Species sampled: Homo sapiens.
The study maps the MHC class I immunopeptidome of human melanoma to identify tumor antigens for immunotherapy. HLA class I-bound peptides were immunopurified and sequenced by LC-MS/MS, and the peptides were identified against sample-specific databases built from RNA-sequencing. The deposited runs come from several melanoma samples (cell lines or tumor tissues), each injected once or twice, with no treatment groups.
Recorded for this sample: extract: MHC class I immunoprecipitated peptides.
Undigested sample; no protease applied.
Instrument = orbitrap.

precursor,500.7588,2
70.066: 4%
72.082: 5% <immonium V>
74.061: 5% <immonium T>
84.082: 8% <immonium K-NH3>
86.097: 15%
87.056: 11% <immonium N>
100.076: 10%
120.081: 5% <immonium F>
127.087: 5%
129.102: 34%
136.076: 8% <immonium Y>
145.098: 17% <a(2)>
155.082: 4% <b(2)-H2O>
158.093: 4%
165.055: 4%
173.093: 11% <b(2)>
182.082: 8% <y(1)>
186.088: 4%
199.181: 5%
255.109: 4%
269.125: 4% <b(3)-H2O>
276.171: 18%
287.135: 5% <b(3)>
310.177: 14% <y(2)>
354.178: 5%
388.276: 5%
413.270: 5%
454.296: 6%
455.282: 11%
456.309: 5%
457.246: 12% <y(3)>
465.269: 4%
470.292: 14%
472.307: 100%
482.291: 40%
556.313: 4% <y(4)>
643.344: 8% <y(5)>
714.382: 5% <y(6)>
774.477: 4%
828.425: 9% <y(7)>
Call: ATNASVFKY
Confidence in the match: 99%
Molecular formula: C46H69N11O14; Mass error: +0.5 ppm; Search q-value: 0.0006; Neutral mass: 999.503 Da